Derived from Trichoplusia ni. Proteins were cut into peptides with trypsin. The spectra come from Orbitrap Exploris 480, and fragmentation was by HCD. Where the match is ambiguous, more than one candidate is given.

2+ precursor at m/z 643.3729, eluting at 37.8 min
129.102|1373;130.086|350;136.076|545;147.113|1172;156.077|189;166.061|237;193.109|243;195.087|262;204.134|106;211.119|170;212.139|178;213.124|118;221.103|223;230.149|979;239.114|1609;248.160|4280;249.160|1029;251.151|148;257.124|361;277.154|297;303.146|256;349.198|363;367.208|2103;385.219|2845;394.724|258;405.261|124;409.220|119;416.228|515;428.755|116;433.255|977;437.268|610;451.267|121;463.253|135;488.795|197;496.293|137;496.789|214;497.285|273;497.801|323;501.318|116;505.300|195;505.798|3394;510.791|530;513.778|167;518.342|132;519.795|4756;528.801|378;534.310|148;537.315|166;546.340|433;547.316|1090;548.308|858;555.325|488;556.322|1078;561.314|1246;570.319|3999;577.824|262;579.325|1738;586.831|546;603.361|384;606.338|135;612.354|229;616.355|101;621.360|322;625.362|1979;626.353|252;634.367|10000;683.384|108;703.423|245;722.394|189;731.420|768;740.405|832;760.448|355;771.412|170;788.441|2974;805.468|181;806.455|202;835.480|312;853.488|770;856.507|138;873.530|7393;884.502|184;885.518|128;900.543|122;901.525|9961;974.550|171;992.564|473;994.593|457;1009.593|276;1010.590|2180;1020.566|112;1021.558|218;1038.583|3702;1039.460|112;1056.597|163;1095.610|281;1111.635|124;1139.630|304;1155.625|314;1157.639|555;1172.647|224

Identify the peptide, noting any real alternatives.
{"IYRIGQGIHTK": "99%"}

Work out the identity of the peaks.
129.10 = y1-H2O, 130.09 = y1-NH3, 136.08 = imm. Y, 147.11 = y1, 211.12 = internal-HT-CO, 221.10 = internal-HT-H2O, 230.15 = y2-H2O, 239.11 = internal-HT, 248.16 = y2, 249.16 = a2, 251.15 = internal-IH, 277.15 = b2, 367.21 = y3-H2O, 385.22 = y3, 394.72 = b7²⁺, 405.26 = a3, 409.22 = internal-GIHT, 416.23 = b3-NH3, 433.26 = b3, 451.27 = b8²⁺, 496.29 = y9-H2O²⁺, 496.79 = y9-NH3²⁺, 505.30 = y9²⁺, 510.79 = b9-H2O²⁺, 518.34 = a4, 519.80 = b9²⁺, 537.32 = y5-H2O, 546.34 = b4, 555.33 = y5, 561.31 = b10-H2O²⁺, 570.32 = b10²⁺, 577.82 = y10-H2O²⁺, 586.83 = y10²⁺, 603.36 = b5, 634.37 = p-H2O²⁺, 683.38 = y6, 703.42 = a6, 722.39 = y7-H2O, 731.42 = b6, 740.41 = y7, 760.45 = a7, 771.41 = b7-NH3, 788.44 = b7, 835.48 = y8-H2O, 853.49 = y8, 873.53 = a8, 884.50 = b8-NH3, 901.53 = b8, 992.56 = y9-NH3, 1009.59 = y9, 1010.59 = a9, 1020.57 = b9-H2O, 1021.56 = b9-NH3, 1038.58 = b9, 1111.64 = a10, 1139.63 = b10, 1155.63 = y10-NH3, 1172.65 = y10